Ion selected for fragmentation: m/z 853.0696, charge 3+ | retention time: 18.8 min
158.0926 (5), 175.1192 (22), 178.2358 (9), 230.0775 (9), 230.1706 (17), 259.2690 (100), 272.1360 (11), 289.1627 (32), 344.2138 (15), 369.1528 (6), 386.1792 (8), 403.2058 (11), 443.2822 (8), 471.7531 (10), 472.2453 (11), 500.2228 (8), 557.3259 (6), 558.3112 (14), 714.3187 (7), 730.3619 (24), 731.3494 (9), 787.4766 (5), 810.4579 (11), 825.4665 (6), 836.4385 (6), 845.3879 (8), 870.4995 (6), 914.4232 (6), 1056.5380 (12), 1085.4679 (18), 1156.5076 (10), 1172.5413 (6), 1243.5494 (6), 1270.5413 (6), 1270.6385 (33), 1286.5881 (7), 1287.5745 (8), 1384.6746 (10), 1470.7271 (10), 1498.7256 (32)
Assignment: [TMT6plex]-NVNNRDNVDNNVN[Deamidated]DNVNNNR
Chance of being right: 0.85
Not ruled out: [TMT6plex]-NVNNRDNVDN[Deamidated]NVNDNVNNNR (0.10)
PTMs: a TMT 6/10/11-plex tag on the N-terminus and deamidation on N13
Chemical formula: C96[13C]4H162N37[15N]O41
Precursor mass error: +0.2 ppm
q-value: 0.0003
Species: Bacillus subtilis
Residues the ladder does not order: N4-D6, V8-D9, V12-N13, N15-N17
Fragment ions (best match):
158.0926: y1-NH3
175.1192: y1
230.0775: int(DN)
230.1706: tag ion
272.1360: y2-NH3
289.1627: y2
344.2138: b1
386.1792: y3-NH3
403.2058: y3
443.2822: b2
471.7531: b6^2+
500.2228: y4-NH3
557.3259: b3
730.3619: y6
845.3879: y7
914.4232: b14^2+
1056.5380: b7
1156.5076: y10-NH3
1270.5413: y11-NH3
1270.6385: b9
1287.5745: y11
1384.6746: b10
1470.7271: a11
1498.7256: b11

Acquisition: Sampled organism(s): Bacillus subtilis PY79. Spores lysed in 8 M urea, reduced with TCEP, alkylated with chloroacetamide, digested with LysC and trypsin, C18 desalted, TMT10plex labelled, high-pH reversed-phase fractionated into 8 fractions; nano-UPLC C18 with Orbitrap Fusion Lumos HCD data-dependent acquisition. Recorded for this sample: strain: PY79; material: mature spores; extract: high pH reversed-phase peptide fraction; fraction: 1. Peptides were generated by digestion with trypsin.